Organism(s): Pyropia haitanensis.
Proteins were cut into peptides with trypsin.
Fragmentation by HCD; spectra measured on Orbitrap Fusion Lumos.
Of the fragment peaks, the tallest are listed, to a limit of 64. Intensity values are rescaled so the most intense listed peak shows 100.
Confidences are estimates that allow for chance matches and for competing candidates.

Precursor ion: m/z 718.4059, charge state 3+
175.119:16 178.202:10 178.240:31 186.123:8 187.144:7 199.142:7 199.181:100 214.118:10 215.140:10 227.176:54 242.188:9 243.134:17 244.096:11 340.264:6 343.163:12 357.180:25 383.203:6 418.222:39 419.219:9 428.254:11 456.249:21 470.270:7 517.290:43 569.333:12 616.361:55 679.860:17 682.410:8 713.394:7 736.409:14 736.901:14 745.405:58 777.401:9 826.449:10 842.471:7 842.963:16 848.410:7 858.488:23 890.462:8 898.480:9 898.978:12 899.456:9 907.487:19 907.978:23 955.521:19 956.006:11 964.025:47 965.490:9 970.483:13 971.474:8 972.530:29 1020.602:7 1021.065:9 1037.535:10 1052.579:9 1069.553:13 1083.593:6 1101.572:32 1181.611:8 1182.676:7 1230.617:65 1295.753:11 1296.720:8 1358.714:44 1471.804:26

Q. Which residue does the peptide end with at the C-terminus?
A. Arginine, R.

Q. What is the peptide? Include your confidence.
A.
- LIIENVLKEENLEVVGWR (confident)

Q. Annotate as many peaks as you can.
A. 175.12 [y1]; 186.12 [internal-NV-28]; 199.18 [a2]; 214.12 [internal-NV]; 215.14 [internal-IE-28]; 227.18 [b2]; 242.19 [internal-LK]; 243.13 [internal-IE]; 244.10 [internal-EN]; 340.26 [b3]; 343.16 [internal-ENV]; 357.18 [internal-IEN]; 418.22 [y3]; 456.25 [internal-IENV]; 517.29 [y4]; 616.36 [y5]; 679.86 [y11^2+]; 682.41 [b6]; 736.41 [y12^2+]; 745.41 [y6]; 842.96 [y14^2+]; 858.49 [y7]; 898.48 [y15-18^2+]; 898.98 [y15-17^2+]; 907.49 [y15^2+]; 955.52 [y16-17^2+]; 964.03 [y16^2+]; 972.53 [y8]; 1101.57 [y9]; 1230.62 [y10]; 1358.71 [y11]; 1471.80 [y12]

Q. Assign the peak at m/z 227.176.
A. mz=227.176; ion=b2; description=the first 2 residues (LI), charge 1+

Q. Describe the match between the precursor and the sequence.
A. A theoretical m/z of 718.4037 puts the error at +3.1 ppm.

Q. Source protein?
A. Ferredoxin-dependent glutamate synthase (gltB, M9PRB3), residues 120 to 137.

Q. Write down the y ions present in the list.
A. y1, y3, y4, y5, y6, y7, y8, y9, y10, y11, y12, y14, y15 and y16.